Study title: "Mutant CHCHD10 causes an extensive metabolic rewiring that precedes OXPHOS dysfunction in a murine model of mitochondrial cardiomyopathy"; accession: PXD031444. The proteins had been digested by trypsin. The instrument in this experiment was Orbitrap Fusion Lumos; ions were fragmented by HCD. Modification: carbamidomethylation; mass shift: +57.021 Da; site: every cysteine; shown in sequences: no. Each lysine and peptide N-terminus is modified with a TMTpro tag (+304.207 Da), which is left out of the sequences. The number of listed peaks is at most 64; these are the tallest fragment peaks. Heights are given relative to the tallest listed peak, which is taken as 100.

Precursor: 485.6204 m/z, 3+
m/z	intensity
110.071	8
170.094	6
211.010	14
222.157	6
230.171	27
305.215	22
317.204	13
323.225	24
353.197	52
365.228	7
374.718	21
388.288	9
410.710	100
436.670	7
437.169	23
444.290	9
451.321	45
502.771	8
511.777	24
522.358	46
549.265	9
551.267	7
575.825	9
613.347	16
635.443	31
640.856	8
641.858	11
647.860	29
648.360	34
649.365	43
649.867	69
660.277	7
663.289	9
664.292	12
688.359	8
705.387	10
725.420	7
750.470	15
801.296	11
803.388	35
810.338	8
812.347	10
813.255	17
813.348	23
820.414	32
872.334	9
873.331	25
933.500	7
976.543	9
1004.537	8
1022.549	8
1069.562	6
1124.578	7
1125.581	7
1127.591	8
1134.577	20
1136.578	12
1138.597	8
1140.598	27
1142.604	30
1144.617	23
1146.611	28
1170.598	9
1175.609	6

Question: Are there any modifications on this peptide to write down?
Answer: Negative.

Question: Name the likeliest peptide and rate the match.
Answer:
1) REDDIAK (prob. 99%)

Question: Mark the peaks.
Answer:
y1+	451.321
y2+	522.358
y3+	635.443
y4+	750.470
b3+	705.387
b3++	353.197
b4+	820.414
b4++	410.710
b5+	933.500
b6+	1004.537
b6++	502.771
b3-NH3+	688.359
b4-NH3+	803.388
a6+	976.543
cleaved tag	305.215

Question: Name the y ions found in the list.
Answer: y1, y2, y3 and y4.